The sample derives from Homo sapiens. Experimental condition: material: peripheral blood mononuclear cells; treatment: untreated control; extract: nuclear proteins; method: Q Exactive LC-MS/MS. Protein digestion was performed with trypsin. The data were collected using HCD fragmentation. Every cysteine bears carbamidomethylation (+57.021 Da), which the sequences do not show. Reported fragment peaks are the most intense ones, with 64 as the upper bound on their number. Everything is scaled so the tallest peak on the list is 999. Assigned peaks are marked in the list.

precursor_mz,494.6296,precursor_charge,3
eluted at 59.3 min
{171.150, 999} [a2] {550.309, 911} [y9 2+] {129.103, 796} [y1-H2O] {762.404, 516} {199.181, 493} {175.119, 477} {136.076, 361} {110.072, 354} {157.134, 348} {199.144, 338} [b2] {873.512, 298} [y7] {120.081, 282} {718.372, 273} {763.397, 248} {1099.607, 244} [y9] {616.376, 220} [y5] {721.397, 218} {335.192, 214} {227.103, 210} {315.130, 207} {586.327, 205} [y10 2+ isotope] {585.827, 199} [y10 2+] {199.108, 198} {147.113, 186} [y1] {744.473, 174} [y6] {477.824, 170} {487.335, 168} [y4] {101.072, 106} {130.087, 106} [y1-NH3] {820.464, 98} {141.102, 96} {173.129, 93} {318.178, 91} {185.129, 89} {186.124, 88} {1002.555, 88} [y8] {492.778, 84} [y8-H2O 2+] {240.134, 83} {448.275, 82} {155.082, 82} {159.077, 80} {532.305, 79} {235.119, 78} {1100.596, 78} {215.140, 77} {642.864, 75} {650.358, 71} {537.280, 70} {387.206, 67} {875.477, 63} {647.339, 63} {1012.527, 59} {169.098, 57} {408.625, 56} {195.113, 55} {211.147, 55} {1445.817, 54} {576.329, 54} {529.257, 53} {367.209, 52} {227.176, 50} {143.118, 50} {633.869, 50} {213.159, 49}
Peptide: VVLAPEEKEALRK (85%); else VVLAPEEKEALKR (15%)
The evidence is split between these peptides.
Mass error: +3.8 ppm
Share of listed intensity explained: 42%
Backbone bonds with an ion: 9 of 12
From protein: Homeobox protein cut-like 2 (CUX2, O14529)
Location: 1173-1185
Species: Homo sapiens
Stretches of unproven order: A10-R12